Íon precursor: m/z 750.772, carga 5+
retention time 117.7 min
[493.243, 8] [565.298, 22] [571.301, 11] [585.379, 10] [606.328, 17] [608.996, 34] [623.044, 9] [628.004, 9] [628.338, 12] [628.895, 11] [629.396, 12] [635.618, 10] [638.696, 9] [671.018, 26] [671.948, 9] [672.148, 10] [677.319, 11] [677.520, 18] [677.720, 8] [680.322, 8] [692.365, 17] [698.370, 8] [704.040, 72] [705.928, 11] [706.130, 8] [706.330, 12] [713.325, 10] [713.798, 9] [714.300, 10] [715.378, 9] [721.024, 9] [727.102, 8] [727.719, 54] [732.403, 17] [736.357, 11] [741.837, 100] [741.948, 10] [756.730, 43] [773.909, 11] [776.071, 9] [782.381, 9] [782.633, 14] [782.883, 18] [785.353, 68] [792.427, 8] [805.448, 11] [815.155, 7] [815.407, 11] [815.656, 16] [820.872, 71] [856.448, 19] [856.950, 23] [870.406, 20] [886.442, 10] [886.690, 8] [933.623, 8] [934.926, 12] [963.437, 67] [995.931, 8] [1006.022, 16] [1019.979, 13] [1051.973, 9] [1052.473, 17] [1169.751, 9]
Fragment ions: y4 (493.243), y5 +L (606.328), y7 +SV (792.427), y12²⁺ (713.325), y13²⁺ +G (741.837), y14²⁺ +S (785.353), y15²⁺ +A (820.872), y16²⁺ +V (870.406), y17²⁺ +E (934.926), y18²⁺ +G (963.437), y19²⁺ +L (1019.979), y19³⁺ (680.322), b17²⁺ (856.448), b17³⁺ (571.301), b18³⁺ +L (608.996), b19³⁺ +G (628.004), b20²⁺ +E (1006.022), b20³⁺ (671.018), b21³⁺ +V (704.040), b22³⁺ +A (727.719), b23³⁺ +S (756.730), b16-H2O²⁺ (773.909), b19³⁺ isotope (628.338), b17²⁺ isotope (856.950)
Candidate: AHPRPPLPPGTSPASTFLGEVASGDDRSC[Carbamidomethyl]SVLQM[Oxidation]AK
Confidence: fairly confident, 90%
Not ruled out: none
Modifications: carbamidomethylation on C29 and oxidation on M34 | Chemical formula: C160H257N47O53S2 | Theoretical neutral mass: 3748.8301 Da | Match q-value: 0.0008 | Protein's organism: Mus musculus | Neutral mass: 3748.824 Da

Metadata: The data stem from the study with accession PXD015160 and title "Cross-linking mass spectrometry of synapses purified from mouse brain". The sample was taken from Mus musculus. Cross-linking mass spectrometry of mouse hippocampal synaptosomes cross-linked with DSSO to map synaptic protein complexes. Three biologically independent replicates were analysed, each fractionated by strong cation exchange. The sample: material: hippocampal synaptosomes; treatment: DSSO cross-linking. The proteins had been digested by trypsin. Instrument used: LTQ Orbitrap. Fragmentation used: CID.